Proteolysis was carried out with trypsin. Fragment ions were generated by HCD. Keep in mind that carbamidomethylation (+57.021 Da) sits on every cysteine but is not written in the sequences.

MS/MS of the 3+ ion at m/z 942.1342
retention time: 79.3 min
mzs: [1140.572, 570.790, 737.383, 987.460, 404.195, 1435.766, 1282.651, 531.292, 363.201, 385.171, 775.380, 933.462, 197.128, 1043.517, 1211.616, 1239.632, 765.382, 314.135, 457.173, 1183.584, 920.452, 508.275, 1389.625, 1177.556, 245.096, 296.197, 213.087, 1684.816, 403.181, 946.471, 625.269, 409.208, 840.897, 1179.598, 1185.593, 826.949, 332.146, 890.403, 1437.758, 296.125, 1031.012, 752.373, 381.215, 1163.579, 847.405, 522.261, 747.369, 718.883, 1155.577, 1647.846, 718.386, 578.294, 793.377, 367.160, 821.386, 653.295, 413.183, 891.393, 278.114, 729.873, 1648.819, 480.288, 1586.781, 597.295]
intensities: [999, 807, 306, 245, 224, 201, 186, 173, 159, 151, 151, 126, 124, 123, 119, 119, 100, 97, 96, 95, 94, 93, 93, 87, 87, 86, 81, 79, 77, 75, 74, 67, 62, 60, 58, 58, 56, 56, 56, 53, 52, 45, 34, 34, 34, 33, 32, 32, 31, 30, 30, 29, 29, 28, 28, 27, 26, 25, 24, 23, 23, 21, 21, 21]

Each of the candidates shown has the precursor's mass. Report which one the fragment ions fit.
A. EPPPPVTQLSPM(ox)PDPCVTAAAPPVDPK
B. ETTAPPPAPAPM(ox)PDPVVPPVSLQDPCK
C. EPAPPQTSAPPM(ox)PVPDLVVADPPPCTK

Option B, ETTAPPPAPAPM(ox)PDPVVPPVSLQDPCK. Matched b and y fragment ions: 1 for A, 20 for B and 0 for C.

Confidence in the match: almost certain, 99%
Ions assigned: {"int PV": 197.128, "b2-H2O": 213.087, "int PM(ox)": 245.096, "int PVV": 296.197, "b3-H2O": 314.135, "b3": 332.146, "int APPP": 363.201, "int PPVS": 381.215, "b4-H2O": 385.171, "b4": 403.181, "y3": 404.195, "int PDPV": 409.208, "int PAPM(ox)": 413.183, "int PM(ox)PD": 457.173, "int PDPVV": 508.275, "y9^2": 522.261, "int PPPAPA": 531.292, "y10^2": 570.790, "b6": 597.295, "int PAPM(ox)PD": 625.269, "int PM(ox)PDPV": 653.295, "y13^2": 718.386, "y13^2 13C": 718.883, "a8": 737.383, "b8-H2O": 747.369, "b8": 765.382, "y7": 847.405, "b10": 933.462, "y8": 946.471, "y9": 1043.517, "y10": 1140.572, "b12": 1177.556, "y23^2": 1211.616, "y11": 1239.632, "b14": 1389.625, "y13": 1435.766, "y15": 1647.846, "b17": 1684.816}